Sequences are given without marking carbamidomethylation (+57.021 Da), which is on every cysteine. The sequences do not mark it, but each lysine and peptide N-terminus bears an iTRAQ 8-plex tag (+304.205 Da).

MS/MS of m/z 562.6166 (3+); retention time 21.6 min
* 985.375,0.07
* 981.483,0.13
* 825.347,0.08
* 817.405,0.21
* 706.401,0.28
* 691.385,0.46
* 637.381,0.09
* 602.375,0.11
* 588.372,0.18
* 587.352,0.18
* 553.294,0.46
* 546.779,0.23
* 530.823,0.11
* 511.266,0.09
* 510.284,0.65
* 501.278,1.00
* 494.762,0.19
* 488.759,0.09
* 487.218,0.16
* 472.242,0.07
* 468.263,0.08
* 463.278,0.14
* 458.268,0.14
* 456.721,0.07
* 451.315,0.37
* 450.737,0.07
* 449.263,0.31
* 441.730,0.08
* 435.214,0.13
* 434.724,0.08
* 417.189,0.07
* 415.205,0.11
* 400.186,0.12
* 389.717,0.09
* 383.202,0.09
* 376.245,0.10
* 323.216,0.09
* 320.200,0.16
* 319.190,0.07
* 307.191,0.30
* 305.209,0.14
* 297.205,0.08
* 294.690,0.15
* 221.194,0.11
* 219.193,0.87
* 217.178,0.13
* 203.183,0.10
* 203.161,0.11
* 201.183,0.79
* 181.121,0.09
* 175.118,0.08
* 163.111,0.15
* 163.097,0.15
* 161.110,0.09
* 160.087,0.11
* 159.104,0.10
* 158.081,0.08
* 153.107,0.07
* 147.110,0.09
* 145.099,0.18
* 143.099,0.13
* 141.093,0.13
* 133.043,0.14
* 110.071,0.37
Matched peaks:
451.315	y1
588.372	y2
294.690	y2 2+
376.245	b1
825.347	b4
985.375	b5
110.071	immonium H
133.043	immonium C(cam)
305.209	cleaved tag
Rank 1: ACCECLHK
Certainty: high, 90%
PTMs: only the fixed ones
Calculated mass: 1684.8309 Da
Mass error: -1.7 ppm
Explained intensity: 13%
Cleavages seen: 5 of 7
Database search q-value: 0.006
Protein: Heterogeneous nuclear ribonucleoprotein 87F (A0A976YHH5)
Protein positions: 161-168
Measured neutral mass: 1684.828 Da
Residues whose order the peaks leave open: C2-E4

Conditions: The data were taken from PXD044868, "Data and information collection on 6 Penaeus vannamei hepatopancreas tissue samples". The sample was taken from Penaeus vannamei. Recorded for this sample: material: hepatopancreas; treatment: white spot syndrome virus infection; time: 12 h post infection. Protease: trypsin. Instrument used: Q Exactive HF.